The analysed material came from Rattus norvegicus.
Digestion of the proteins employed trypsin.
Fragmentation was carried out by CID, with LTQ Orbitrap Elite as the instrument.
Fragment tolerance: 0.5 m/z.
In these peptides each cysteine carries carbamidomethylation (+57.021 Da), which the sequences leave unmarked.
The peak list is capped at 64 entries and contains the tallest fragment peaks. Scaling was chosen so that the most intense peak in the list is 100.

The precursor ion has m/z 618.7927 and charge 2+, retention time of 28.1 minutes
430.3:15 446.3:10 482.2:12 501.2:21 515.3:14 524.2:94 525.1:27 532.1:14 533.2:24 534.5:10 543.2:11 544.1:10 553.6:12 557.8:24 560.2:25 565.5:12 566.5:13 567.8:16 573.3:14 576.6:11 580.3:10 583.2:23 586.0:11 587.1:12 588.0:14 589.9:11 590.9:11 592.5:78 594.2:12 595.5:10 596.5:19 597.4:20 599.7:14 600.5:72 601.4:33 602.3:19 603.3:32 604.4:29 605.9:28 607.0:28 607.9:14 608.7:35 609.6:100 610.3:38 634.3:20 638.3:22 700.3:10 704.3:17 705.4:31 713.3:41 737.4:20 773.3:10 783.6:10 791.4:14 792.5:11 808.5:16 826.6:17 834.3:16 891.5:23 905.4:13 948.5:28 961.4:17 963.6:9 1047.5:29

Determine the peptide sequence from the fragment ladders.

Precursor record: m/z 618.7927 | charge 2+ | neutral mass 1235.571 Da.

y series, C-terminal residue first, counted from water plus a proton (19.018):
y ion 446.3: +427.3 = an unresolved gap
y ion 533.2: +86.9 = S
y ion 634.3: +101.1 = T
y ion 705.4: +71.1 = A
y ion 834.3: +128.9 = E
y ion 891.5: +57.2 = G
y ion 948.5: +57.0 = G
y ion 1047.5: +99.0 = V
From the last y ion to the intact peptide (MH+): 189.1 = an unresolved gap

b ions: N-terminus first, starting mass one proton (1.007):
b ion 532.1: +531.1 = an unresolved gap
b ion 603.3: +71.2 = A
b ion 704.3: +101.0 = T
b ion 791.4: +87.1 = S
b ion 961.4: +170.0 = a gap that could be A + V, or G + L/I
Gap from the last b ion to MH+ - H2O: 257.2 = a gap that could be A + W, or C(+57.02) + P, or E + K/Q, or R + T

Partial sequence: [189.1 Da]VGGEATS[170.0 Da][257.2 Da].

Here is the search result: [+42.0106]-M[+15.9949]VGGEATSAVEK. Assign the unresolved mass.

[+42.0106]-M[+15.9949] accounts for the 189.1 gap (calc. 189.046).
AV accounts for the 170.0 gap (calc. 170.106).
EK accounts for the 257.2 gap (calc. 257.138).
Total: 1235.570 Da calculated, 1235.571 Da from the precursor.

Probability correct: 0.99
Assigned peaks: y4 446.3; y5 533.2; y6 634.3; y7 705.4; y8 834.3; y9 891.5; y10 948.5; y11 1047.5; y11^2 524.2; b5 532.1; b6 603.3; b7 704.3; b8 791.4; b10 961.4; b8-H2O 773.3; parent-H2O^2 609.6